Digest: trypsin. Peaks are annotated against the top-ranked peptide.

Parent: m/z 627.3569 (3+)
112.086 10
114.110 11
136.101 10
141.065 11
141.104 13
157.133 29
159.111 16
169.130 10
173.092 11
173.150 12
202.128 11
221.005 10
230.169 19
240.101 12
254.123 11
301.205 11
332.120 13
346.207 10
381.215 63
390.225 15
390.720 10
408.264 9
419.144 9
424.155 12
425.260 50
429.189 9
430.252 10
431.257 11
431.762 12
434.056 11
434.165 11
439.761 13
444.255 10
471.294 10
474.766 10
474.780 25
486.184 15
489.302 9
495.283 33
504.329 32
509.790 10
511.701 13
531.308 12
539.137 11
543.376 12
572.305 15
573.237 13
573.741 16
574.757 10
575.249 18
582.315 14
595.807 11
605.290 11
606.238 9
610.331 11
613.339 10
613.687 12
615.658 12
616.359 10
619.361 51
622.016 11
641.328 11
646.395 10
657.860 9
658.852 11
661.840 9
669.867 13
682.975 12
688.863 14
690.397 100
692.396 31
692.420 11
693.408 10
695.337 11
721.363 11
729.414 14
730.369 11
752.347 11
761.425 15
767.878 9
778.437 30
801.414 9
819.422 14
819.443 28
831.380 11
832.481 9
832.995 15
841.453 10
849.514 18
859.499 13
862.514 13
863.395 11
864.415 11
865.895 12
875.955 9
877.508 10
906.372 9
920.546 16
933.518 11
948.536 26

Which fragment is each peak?
690.397 y4 | 381.215 b5-NH3 2+ | 619.361 y3 | 495.283 b2 | 504.329 y2 | 778.437 b5 | 819.443 y5 | 948.536 b7 | 474.780 b7 2+ | 230.169 cleaved tag | 849.514 a6 | 920.546 a7 | 761.425 b5-NH3 | 688.863 b11 2+ | 859.499 b6-H2O | 531.308 b8 2+ | 877.508 b6 | 430.252 b6-H2O 2+ | 693.408 y11 2+ | 346.207 b4 2+ | 801.414 y5-H2O

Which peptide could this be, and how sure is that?
[TMT6plex]-HQPVSVAIEADQK[TMT6plex], probability 99%

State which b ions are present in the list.
b2, b4, b5, b6, b7, b8 and b11.

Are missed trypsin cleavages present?
The peptide contains none.

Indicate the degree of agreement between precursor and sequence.
Calc. m/z 627.3596, error -4.3 ppm.